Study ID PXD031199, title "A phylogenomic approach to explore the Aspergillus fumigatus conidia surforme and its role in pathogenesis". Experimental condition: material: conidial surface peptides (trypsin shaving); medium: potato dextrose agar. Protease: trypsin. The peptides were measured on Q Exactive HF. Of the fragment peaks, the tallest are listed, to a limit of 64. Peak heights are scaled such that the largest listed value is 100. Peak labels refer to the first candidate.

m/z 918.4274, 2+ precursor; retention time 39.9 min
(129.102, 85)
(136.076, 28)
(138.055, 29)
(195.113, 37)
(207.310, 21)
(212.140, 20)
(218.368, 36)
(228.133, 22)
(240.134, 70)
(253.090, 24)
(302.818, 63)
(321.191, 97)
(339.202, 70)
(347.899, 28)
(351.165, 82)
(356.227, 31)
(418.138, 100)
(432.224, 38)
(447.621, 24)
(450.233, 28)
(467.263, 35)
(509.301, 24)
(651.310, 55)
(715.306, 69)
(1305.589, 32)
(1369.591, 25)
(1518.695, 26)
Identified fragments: y3 +HDM[+15.9949] (418.138), y6 +PTV (715.306), y12 (1369.591), b2 +[-17.0265]-QK (240.134), b3 +V (339.202), b4 +Q (467.263), y6-CH4SO (651.310), y12-CH4SO (1305.589), b3-H2O (321.191), b4-NH3 (450.233), a2 (212.140), int VQ (228.133), int HD (253.090), int KVQ (356.227)
Plausible peptides:
1) [-17.0265]-QKVQPDLEAEPTVHDM[+15.9949] (prob. 85%)
2) [-17.0265]-QKVQPDLEAEPTVH[+15.9949]DM (prob. 5%)
Too few site-determining ions to place the modification firmly.
Modifications: cyclisation to pyroglutamate on the N-terminus and oxidation on M16 | Molecular formula: C78H122N20O29S | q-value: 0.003 | Measured neutral mass: 1834.840 Da | Stretches of unproven order: Q1-K2, P5-E10, P11-V13, H14-M16